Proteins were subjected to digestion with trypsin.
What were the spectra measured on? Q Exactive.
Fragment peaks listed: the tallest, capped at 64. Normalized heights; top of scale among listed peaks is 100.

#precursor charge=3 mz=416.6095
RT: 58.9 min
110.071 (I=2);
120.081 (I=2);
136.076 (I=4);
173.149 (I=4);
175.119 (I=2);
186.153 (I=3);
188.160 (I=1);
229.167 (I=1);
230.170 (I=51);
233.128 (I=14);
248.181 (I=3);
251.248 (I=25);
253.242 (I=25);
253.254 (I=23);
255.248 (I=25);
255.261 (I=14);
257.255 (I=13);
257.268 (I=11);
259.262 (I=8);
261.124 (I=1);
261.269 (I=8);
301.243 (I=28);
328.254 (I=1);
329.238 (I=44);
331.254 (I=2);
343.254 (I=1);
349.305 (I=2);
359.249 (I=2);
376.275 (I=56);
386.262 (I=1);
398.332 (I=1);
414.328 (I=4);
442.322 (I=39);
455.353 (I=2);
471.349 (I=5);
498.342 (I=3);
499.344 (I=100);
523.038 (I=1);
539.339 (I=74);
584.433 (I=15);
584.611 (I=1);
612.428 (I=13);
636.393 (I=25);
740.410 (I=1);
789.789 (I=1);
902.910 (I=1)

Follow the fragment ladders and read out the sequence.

The uncharged mass of the precursor at m/z 416.6095 (3+) is 1246.807 Da.

In the y series, reading runs from the C-terminus and begins at water plus a proton (19.018):
y1 376.275: +357.257 = K(+229.16)
y2 539.339: +163.064 = Y
y3 636.393: +97.054 = P
Step from the last y ion to MH+: 611.42 = a gap, left open

b ladder from the N-terminus, baseline proton = 1.007:
b1 329.238: +328.231 = V with the terminal +229.16
b2 442.322: +113.084 = L/I
b3 499.344: +57.022 = G
b4 612.428: +113.084 = L/I
From: last b ion; to: whole peptide (MH+ - H2O); difference: 617.38 = a gap, left open

The matched peptide reads [TMT6plex]-VLGLPYK[TMT6plex] and has a calculated mass of 1246.805 Da. The steps do not tell L from I, so the letters chosen there are not shown by the ladders.

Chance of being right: 98%
Fragment ions: 136.076 Imm-Y | 230.170 cleaved tag | 233.128 PY-CO internal | 261.124 PY internal | 301.243 a1 | 329.238 b1 | 359.249 y1-NH3 | 376.275 y1 | 414.328 a2 | 442.322 b2 | 471.349 a3 | 499.344 b3 | 539.339 y2 | 584.433 a4 | 612.428 b4 | 636.393 y3